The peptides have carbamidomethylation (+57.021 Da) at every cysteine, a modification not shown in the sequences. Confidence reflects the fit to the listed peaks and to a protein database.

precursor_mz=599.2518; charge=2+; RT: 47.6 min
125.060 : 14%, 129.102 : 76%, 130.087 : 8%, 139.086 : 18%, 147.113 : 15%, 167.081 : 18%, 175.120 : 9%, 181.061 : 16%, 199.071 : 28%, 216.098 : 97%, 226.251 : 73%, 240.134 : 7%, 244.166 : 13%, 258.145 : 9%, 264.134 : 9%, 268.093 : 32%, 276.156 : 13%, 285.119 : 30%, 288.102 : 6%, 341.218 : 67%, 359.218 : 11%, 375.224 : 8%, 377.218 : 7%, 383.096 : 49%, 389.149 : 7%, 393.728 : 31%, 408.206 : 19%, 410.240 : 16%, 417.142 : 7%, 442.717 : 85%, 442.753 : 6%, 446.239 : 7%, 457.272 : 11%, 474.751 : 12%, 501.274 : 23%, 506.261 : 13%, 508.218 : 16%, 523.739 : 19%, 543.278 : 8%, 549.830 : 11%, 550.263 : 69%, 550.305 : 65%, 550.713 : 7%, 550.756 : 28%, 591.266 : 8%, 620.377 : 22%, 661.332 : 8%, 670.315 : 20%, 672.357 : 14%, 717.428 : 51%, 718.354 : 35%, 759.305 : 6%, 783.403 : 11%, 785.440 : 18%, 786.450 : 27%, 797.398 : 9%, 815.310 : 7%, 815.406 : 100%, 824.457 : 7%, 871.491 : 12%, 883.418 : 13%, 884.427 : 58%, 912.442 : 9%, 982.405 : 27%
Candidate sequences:
* SQS(+79.97)PPIS(+79.97)PPK, probability 99%
Modifications: phosphorylation on S3 and phosphorylation on S7
Backbone bonds with an ion: 7 of 9
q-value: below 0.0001
Observed mass: 1196.489 Da
Ions assigned: 129.10 (y1-H2O) | 130.09 (y1-NH3) | 147.11 (y1) | 199.07 (b2-NH3) | 216.10 (b2) | 244.17 (y2) | 285.12 (b3-H3PO4) | 341.22 (y3) | 359.22 (y7-H3PO4 2+) | 383.10 (b3) | 408.21 (y7 2+) | 410.24 (y4-H3PO4) | 442.72 (y8-H3PO4 2+) | 508.22 (y4) | 550.26 (prec-H3PO4 2+) | 620.38 (y6-H3PO4) | 717.43 (y7-H3PO4) | 718.35 (y6) | 759.31 (b7-H3PO4) | 797.40 (y7-H2O) | 815.41 (y7) | 884.43 (y8-H3PO4) | 982.41 (y8)

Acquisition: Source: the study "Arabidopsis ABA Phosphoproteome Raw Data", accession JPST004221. Sample source (organism): Arabidopsis thaliana. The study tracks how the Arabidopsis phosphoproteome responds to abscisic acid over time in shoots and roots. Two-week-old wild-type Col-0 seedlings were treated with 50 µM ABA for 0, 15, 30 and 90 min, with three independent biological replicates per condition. Conditions of this sample: strain: Col-0; genotype: wild type; material: root; treatment: abscisic acid (ABA); dose: 50 µM; time: 0 min; extract: phosphopeptide enrichment (HAMMOC). For digestion, trypsin was used. The measurements used Q Exactive as the mass spectrometer and HCD for fragmentation.